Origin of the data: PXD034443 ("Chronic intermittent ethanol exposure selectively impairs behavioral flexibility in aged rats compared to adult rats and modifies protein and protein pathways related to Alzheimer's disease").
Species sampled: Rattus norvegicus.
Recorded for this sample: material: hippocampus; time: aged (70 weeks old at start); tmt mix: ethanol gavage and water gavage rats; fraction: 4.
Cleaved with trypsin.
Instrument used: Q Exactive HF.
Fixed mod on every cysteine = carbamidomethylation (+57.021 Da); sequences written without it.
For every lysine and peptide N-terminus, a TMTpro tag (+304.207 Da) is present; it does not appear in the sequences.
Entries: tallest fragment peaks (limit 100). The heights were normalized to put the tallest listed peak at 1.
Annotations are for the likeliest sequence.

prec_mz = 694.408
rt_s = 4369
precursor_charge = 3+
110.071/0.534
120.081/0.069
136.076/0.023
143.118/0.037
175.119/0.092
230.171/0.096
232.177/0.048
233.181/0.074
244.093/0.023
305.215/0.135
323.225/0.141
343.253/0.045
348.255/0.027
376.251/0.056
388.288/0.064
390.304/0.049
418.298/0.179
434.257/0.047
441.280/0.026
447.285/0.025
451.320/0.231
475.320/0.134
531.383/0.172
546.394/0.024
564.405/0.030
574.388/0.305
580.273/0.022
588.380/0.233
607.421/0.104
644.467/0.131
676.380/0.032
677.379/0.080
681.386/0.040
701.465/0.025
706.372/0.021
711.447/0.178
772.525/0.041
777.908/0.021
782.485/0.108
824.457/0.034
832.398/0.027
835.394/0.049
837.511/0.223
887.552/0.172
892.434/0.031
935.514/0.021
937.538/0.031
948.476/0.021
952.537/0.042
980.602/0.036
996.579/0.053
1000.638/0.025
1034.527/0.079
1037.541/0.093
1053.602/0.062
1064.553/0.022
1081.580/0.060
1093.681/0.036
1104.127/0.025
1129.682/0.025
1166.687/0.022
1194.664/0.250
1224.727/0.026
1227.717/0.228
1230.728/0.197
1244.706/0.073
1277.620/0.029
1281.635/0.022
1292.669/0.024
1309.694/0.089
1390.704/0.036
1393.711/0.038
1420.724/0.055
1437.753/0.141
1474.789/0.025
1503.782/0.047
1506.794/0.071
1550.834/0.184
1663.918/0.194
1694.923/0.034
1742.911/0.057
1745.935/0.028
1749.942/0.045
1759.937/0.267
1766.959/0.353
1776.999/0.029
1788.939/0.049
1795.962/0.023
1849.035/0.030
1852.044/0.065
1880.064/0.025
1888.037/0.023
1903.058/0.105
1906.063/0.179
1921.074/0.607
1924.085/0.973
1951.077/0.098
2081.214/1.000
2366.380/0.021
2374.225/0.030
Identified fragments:
2081.21: p
1194.66: y7
837.51: y4
1663.92: y11
1550.83: y10
418.30: b1
887.55: b5
531.38: b2
1437.75: y9
305.22: cleaved tag
644.47: b3
607.42: y2
175.12: y1
1309.69: y8
1244.71: b8
1081.58: y6
1420.72: y9-NH3
390.30: a1
952.54: y5
772.53: b4
1129.68: b7
1000.64: b6
1474.79: b10
1292.67: y8-NH3
1064.55: y6-NH3
935.51: y5-NH3
First choice: LLIQDLEDTEKR (near certain)
PTMs: only the fixed ones | Matched intensity: 33% | Observed mass: 2080.202 Da